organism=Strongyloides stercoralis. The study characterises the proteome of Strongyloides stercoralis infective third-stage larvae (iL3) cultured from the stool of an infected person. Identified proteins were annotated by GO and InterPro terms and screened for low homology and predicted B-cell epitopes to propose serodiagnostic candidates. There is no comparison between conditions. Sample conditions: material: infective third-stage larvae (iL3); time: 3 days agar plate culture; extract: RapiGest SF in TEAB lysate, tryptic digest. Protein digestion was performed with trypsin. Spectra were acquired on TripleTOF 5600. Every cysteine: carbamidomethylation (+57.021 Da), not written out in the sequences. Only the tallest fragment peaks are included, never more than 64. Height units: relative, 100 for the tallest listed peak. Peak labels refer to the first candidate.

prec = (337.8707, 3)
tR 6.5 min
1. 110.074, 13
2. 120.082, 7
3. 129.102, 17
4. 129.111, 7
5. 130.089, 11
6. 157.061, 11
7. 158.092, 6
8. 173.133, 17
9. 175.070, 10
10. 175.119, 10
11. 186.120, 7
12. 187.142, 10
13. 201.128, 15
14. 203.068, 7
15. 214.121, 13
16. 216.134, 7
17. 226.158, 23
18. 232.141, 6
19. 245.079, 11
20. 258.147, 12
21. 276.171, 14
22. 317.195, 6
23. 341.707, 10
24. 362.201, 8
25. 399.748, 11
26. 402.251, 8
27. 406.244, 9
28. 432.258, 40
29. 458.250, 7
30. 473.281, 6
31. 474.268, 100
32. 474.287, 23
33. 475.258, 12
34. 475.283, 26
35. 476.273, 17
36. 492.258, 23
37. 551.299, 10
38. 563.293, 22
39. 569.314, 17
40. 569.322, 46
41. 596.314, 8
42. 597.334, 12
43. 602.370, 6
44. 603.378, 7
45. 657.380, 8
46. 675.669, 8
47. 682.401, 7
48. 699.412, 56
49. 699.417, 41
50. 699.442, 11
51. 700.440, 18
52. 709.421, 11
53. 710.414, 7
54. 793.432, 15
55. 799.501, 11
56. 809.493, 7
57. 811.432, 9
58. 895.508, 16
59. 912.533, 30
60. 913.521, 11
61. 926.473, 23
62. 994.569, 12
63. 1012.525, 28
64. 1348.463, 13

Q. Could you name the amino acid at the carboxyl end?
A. Arginine (R).

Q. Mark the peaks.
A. 175.119: y1 +R, 276.171: y2 +T, 474.268: y4 +PT, 602.370: y5 +K, 699.417: y6 +P, 399.748: y7^2 +V, 912.533: y8 +N, 214.121: b2 +VN, 158.092: y1-NH3, 682.401: y6-NH3, 895.508: y8-NH3, 186.120: a2

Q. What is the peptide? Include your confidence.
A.
  VNVPKPTTR: 0.99